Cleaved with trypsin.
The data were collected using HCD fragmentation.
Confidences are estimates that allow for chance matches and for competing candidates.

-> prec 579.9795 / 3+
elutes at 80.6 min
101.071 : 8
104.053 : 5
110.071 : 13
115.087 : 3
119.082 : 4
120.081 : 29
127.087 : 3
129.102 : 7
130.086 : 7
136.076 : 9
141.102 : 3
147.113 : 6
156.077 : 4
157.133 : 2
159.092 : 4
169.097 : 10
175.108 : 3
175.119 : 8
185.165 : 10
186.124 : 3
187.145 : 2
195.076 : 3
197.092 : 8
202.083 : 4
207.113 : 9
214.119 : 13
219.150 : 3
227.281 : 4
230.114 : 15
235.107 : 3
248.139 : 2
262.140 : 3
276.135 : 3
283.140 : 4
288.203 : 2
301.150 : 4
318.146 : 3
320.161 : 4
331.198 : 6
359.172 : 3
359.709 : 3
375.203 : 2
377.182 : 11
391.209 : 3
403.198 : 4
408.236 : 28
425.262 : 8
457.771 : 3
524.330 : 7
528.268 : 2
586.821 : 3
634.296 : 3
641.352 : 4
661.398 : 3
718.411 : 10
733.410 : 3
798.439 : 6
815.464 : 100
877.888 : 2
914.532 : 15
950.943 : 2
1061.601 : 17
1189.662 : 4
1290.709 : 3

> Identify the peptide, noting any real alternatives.
  VNSFTQFVPGHVHLR, probability 99%

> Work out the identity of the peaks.
101.07 = imm. Q; 110.07 = imm. H; 120.08 = imm. F; 175.12 = y1; 186.12 = a2; 197.09 = b2-NH3; 202.08 = int NS; 207.11 = int SF-CO; 214.12 = b2; 230.11 = int TQ; 235.11 = int SF; 248.14 = int QF-CO; 276.14 = int QF; 283.14 = b3-H2O; 288.20 = y2; 301.15 = b3; 331.20 = y5 2+; 359.17 = int FTQ-H2O; 359.71 = y6 2+; 375.20 = int QFV; 377.18 = int FTQ; 391.21 = int VPGH; 408.24 = y7 2+; 425.26 = y3; 457.77 = y8 2+; 524.33 = y4; 528.27 = int PGHVH; 586.82 = y10-NH3 2+; 641.35 = int PGHVHL; 718.41 = y6; 798.44 = y7-NH3; 815.46 = y7; 914.53 = y8; 1061.60 = y9; 1189.66 = y10; 1290.71 = y11

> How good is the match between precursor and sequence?
The theoretical value, m/z 579.9776, yields a relative error of +3.2 ppm.

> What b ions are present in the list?
b2 and b3.

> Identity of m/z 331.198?
m/z 331.198 represents y5 2+, namely the last 5 residues (HVHLR), charge 2+.